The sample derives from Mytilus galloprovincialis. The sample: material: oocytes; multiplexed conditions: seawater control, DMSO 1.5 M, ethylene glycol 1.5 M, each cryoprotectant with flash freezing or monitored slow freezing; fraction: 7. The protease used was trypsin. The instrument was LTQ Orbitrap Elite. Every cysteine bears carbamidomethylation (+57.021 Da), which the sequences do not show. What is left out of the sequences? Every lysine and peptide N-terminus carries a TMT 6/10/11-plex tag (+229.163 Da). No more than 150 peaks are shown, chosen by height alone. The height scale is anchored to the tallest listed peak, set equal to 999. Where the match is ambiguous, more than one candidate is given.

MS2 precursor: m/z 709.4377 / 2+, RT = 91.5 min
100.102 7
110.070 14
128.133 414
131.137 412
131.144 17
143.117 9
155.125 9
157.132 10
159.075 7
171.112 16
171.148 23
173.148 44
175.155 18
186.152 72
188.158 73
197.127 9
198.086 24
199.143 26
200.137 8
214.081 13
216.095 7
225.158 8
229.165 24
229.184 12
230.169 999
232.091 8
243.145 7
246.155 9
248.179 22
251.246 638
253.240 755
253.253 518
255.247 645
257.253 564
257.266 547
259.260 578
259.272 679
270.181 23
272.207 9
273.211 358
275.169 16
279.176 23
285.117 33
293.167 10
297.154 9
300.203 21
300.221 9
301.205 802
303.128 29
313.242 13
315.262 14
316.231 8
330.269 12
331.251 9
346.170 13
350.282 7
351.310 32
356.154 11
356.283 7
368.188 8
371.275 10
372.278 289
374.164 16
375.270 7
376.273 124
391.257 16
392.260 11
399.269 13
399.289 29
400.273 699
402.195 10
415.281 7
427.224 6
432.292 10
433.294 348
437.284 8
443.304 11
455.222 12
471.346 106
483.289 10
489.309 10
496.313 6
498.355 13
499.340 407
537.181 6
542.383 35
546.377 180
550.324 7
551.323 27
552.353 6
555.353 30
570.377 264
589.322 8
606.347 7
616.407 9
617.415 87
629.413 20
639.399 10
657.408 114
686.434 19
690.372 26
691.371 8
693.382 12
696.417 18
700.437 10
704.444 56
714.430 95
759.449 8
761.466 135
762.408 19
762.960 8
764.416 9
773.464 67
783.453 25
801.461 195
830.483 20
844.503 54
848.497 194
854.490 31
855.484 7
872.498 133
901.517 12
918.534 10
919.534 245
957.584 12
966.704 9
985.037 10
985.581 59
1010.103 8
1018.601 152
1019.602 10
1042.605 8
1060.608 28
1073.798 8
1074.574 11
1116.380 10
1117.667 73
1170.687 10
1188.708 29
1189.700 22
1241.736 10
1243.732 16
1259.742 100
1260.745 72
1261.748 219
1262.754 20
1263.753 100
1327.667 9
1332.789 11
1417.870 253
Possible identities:
* AVVASGSALGK [near certain, 99%]
PTMs: only the fixed ones
Elemental formula: C57[13C]8H114N14[15N]2O18
Theoretical neutral mass: 1416.8706 Da
Precursor mass error: -6.9 ppm
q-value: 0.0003
Protein: Adenylate kinase (MGAL_10B014075, A0A8B6GKD6)
Precursor neutral mass: 1416.861 Da
Labelled peaks:
m/z 128.133: tag reporter
m/z 131.137: tag reporter
m/z 131.144: tag reporter
m/z 143.117: internal-VA-CO
m/z 159.075: internal-AS
m/z 171.112: internal-VA
m/z 171.148: internal-VV-CO
m/z 198.086: internal-ASG-H2O
m/z 199.143: internal-VV
m/z 214.081: internal-SGS-H2O
m/z 216.095: internal-ASG
m/z 230.169: whole tag
m/z 232.091: internal-SGS
m/z 270.181: internal-VVA
m/z 273.211: a1
m/z 301.205: b1
m/z 303.128: internal-ASGS
m/z 372.278: a2
m/z 376.273: y1
m/z 400.273: b2
m/z 415.281: y2-H2O
m/z 433.294: y2
m/z 471.346: a3
m/z 499.340: b3
m/z 542.383: a4
m/z 546.377: y3
m/z 570.377: b4
m/z 617.415: y4
m/z 629.413: a5
m/z 639.399: b5-H2O
m/z 657.408: b5
m/z 686.434: y5-H2O
m/z 696.417: b6-H2O
m/z 700.437: p-H2O++
m/z 704.444: y5
m/z 714.430: b6
m/z 761.466: y6
m/z 773.464: a7
m/z 783.453: b7-H2O
m/z 801.461: b7
m/z 830.483: y7-H2O
m/z 844.503: a8
m/z 848.497: y7
m/z 854.490: b8-H2O
m/z 872.498: b8
m/z 901.517: y8-H2O
m/z 919.534: y8
m/z 957.584: a9
m/z 985.581: b9
m/z 1018.601: y9
m/z 1019.602: y9 M+1
m/z 1042.605: b10
m/z 1117.667: y10
m/z 1417.870: p